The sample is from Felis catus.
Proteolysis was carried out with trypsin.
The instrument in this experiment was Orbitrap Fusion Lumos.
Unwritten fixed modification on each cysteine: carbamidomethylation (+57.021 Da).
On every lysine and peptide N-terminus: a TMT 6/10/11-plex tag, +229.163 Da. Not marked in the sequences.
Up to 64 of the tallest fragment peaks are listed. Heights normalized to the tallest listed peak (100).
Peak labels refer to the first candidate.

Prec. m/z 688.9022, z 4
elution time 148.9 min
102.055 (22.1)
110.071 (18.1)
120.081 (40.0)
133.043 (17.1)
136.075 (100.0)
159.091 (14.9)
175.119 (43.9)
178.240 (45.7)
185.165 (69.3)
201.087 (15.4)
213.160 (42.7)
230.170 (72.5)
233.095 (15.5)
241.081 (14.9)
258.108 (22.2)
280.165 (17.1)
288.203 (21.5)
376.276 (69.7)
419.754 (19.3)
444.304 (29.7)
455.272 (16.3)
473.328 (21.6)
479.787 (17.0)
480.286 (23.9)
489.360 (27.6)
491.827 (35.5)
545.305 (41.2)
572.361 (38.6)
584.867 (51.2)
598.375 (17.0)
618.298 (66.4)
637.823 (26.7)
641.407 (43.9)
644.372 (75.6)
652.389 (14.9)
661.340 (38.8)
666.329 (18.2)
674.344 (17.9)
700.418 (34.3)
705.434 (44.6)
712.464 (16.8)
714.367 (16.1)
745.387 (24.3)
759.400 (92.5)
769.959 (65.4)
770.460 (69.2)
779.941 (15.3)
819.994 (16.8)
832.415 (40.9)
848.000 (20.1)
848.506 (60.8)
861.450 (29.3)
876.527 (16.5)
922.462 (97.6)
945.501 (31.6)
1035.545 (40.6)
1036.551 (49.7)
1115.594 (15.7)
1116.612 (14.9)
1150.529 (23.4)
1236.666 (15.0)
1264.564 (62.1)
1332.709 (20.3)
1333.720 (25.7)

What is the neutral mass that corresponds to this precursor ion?
First m/z − 1.00728, then × 4: 2751.580 Da.

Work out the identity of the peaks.
y(1) +R 175.119, y(4) +ELQ 545.305, y(5) +E 674.344, y(6) +A 745.387, y(7) +S 832.415, y(8) +L 945.501, y(10) +GI 1115.594, b(5) 2+ 491.827, b(6) 2+ +W 584.867, b(7) 2+ +L 641.407, b(8) 2+ +Q 705.434, b(9) 2+ +E 769.959, b(11) 2+ +VG 848.000, E immonium 102.055, W immonium 159.091, tag ion 230.170, b(9) 2+ isotope 770.460

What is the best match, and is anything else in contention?
KVPAQWLQEVGILSAEELQR
Reliability: very strong

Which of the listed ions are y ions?
y1, y4, y5, y6, y7, y8 and y10.